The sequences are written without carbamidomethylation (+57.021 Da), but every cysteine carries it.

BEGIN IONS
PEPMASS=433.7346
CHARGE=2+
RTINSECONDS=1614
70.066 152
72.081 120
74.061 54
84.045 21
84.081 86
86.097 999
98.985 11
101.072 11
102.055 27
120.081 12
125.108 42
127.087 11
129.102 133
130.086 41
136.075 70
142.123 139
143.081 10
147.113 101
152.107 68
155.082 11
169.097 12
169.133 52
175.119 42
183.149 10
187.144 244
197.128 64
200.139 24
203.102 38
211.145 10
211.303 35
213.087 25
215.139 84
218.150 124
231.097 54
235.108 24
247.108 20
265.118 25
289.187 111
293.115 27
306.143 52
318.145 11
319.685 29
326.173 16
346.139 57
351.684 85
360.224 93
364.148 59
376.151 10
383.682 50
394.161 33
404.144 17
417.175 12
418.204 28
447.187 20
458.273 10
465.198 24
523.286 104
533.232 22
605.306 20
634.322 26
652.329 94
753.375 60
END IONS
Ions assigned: 147.113 -> y(1) +K; 218.150 -> y(2) +A; 289.187 -> y(3) +A; 360.224 -> y(4) +A; 523.286 -> y(5) +Y; 652.329 -> y(6) +E; 753.375 -> y(7) +T; 215.139 -> b(2) +LT; 129.102 -> y(1)-H2O; 130.086 -> y(1)-NH3; 200.139 -> y(2)-H2O; 634.322 -> y(6)-H2O; 197.128 -> b(2)-H2O; 326.173 -> b(3)-H2O; 187.144 -> a(2); 143.081 -> AA internal; 203.102 -> TE-CO internal; 213.087 -> TE-H2O internal; 231.097 -> TE internal; 235.108 -> YA internal; 265.118 -> EY-CO internal; 293.115 -> EY internal; 306.143 -> YAA internal; 346.139 -> EYA-H2O internal; 364.148 -> EYA internal; 376.151 -> TEY-H2O internal; 394.161 -> TEY internal; 465.198 -> TEYA internal; 74.061 -> Imm-T; 84.045 -> Imm-E-H2O; 84.081 -> Imm-K-NH3; 86.097 -> Imm-L/I; 102.055 -> Imm-E; 136.075 -> Imm-Y
Candidate sequences:
1) LTEYAAAK (confidence 0.99)
Modifications: none | Elemental formula: C39H63N9O13 | Calculated mass: 865.4545 Da | Intensity explained: 74% | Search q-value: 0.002 | Measured neutral mass: 865.455 Da

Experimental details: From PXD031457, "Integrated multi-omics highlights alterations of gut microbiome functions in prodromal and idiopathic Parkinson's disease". Conditions of this sample: organism: human gut metagenome; material: feces; clinical group: idiopathic REM sleep behaviour disorder. Enzyme: trypsin. MS/MS acquired on Q Exactive HF.